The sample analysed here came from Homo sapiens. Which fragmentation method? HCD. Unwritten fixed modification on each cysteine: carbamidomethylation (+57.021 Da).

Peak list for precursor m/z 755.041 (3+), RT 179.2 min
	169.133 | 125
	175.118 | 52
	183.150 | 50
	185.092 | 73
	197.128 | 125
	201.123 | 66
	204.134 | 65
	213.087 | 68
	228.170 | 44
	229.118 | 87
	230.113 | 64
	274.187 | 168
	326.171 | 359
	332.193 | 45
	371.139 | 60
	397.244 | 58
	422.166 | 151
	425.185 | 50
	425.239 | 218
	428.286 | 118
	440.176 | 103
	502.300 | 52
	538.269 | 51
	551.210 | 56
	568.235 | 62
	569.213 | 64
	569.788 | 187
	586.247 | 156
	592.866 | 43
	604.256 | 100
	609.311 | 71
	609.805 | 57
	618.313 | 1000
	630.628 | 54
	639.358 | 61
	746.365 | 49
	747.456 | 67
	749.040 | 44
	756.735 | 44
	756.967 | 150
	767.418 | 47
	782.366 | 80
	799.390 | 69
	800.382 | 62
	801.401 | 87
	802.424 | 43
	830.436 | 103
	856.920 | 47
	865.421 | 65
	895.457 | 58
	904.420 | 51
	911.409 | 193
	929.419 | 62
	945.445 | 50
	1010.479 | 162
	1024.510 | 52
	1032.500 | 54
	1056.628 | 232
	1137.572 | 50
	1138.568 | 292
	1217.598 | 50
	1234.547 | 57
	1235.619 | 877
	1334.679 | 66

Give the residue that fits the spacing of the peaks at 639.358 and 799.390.
The residue mass of cysteine (C) with carbamidomethylation is 160.031, which matches the gap of 160.032.

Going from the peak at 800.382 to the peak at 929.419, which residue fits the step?
Gap of 129.037 observed, consistent with residue mass 129.043 for glutamate (E).

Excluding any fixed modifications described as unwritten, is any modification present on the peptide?
No modification to report.

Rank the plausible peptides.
{"QTGSTEPVEVPPELCHGIQGK": "99%"}

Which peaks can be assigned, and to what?
m/z 169.133: int(PV-CO)
m/z 197.128: int(PV)
m/z 201.123: int(VE-CO)
m/z 204.134: y2
m/z 213.087: b2-NH3
m/z 229.118: int(VE)
m/z 230.113: b2
m/z 326.171: int(EPV)
m/z 332.193: y3
m/z 425.239: int(PVEV)
m/z 502.300: y5
m/z 569.788: y10^2+
m/z 586.247: b6-H2O
m/z 604.256: b6
m/z 609.311: y11-H2O^2+
m/z 609.805: y11-NH3^2+
m/z 618.313: y11^2+
m/z 639.358: y6
m/z 749.040: precursor-H2O^3+
m/z 782.366: b8-H2O
m/z 799.390: y7
m/z 800.382: b8
m/z 830.436: y15^2+
m/z 895.457: y8-NH3
m/z 911.409: b9-H2O
m/z 929.419: b9
m/z 1010.479: b10-H2O
m/z 1138.568: y10
m/z 1217.598: y11-H2O
m/z 1235.619: y11
m/z 1334.679: y12

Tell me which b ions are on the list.
b2, b6, b8 and b9.

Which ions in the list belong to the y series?
y2, y3, y5, y6, y7, y10, y11, y12 and y15.